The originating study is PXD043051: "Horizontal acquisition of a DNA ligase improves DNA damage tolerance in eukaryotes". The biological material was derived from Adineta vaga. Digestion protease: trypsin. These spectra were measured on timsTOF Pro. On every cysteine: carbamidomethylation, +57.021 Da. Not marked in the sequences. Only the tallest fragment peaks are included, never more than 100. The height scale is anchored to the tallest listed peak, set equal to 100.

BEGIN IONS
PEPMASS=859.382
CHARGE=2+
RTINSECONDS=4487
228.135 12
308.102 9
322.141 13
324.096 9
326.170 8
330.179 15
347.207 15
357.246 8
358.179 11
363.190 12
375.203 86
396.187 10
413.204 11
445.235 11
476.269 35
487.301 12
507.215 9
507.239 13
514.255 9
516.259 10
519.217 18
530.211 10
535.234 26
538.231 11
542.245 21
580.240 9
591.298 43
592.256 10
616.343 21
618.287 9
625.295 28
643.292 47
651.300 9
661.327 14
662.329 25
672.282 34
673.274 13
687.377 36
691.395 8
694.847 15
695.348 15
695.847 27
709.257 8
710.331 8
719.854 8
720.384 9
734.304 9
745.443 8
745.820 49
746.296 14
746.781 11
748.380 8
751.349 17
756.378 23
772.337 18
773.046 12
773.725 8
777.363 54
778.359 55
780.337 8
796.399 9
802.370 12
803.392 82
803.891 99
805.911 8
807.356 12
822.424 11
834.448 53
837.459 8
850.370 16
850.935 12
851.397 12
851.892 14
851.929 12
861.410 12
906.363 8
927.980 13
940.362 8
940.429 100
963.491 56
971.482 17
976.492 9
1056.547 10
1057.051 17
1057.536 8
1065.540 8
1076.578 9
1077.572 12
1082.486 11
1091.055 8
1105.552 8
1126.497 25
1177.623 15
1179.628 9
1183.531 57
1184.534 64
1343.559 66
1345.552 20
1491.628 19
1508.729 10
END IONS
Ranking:
  NLFCGWYDADLSEK | high
Formula: C77H108N18O25S; Monoisotopic mass: 1716.7454 Da; Residues the ladder does not order: S12-K14
Ion assignments: 228.14 b2 | 347.21 a3 | 358.18 b3-NH3 | 363.19 y3 | 375.20 b3 | 476.27 y4 | 507.24 a4 | 535.23 b4 | 591.30 y5 | 592.26 b5 | 662.33 y6 | 672.28 y11^2 | 745.82 y12^2 | 777.36 y7 | 778.36 y7+i | 802.37 y13^2 | 850.37 prec-H2O^2 | 940.43 y8 | 1126.50 y9 | 1183.53 y10 | 1184.53 y10+i | 1343.56 y11